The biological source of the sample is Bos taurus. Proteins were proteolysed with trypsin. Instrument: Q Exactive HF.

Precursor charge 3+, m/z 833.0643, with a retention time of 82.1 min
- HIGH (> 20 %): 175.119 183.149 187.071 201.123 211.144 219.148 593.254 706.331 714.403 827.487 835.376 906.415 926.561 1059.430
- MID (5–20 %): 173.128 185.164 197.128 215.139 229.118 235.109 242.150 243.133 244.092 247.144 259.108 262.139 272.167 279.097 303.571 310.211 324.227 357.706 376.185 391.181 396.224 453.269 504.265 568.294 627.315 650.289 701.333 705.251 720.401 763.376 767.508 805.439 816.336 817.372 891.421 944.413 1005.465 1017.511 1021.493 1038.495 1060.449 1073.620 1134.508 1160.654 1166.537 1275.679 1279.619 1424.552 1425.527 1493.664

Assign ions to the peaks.
- y2, 262.139
- internal VLP, 310.211
- internal LPL, 324.227
- y6^2+, 357.706
- y3, 391.181
- internal PLLE, 453.269
- y4, 504.265
- internal PLLED, 568.294
- b6, 701.333
- y6, 714.403
- y7, 827.487
- y8, 926.561
- b8, 944.413
- b9, 1059.430
- y9, 1073.620
- y10, 1160.654
- y11, 1275.679
- b12, 1424.552

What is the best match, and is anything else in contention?
KPSDSWDQDYDSFVLPLLEDK
Posterior probability: 99%

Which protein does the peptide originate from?
Twinfilin-1 (TWF1, Q56JV6), residues 44 to 64.